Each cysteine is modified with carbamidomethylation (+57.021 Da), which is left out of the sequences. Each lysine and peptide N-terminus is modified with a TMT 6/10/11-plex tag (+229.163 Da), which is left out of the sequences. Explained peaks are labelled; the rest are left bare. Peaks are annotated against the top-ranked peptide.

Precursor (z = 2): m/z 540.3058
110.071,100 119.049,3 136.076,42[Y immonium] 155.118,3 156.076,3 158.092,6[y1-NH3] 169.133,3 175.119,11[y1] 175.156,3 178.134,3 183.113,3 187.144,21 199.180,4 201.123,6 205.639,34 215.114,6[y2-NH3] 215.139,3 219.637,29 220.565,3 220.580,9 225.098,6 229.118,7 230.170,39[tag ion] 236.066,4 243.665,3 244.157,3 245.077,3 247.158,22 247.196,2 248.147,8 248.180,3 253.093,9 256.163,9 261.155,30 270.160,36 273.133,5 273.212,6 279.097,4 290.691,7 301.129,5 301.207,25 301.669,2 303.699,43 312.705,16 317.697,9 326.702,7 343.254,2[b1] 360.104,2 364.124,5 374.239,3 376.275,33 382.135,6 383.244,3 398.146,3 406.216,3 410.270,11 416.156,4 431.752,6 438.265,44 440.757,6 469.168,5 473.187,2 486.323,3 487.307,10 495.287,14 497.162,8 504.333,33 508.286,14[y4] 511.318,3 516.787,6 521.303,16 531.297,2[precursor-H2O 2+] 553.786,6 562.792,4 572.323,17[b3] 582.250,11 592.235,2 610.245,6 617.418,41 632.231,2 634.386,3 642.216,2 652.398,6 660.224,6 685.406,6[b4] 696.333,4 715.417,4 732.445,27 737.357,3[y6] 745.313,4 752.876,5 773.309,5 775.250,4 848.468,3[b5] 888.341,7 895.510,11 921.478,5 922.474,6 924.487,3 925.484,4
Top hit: LNDLYGR
Certainty: fairly confident, 90%
Modifications: only the fixed ones; Molecular formula: C45[13C]4H79N12[15N]O14; Calculated mass: 1078.5974 Da; Precursor mass error: -0.3 ppm; Intensity explained: 14%; Neutral mass: 1078.597 Da
Probably mixed in: AHTILDEDHYDLQK/4 at m/z 539.79, with y1 376.28, b2 438.27, y2 504.33, y3 617.42, b4 652.40, y4 732.45, y5 895.51

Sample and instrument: The sample was taken from Oceanidesulfovibrio marinus. Sample conditions: run type: fraction series; strain: CS1; material: cells. The digest was prepared with trypsin. For these measurements the instrument was Q Exactive Plus and fragmentation was done by HCD.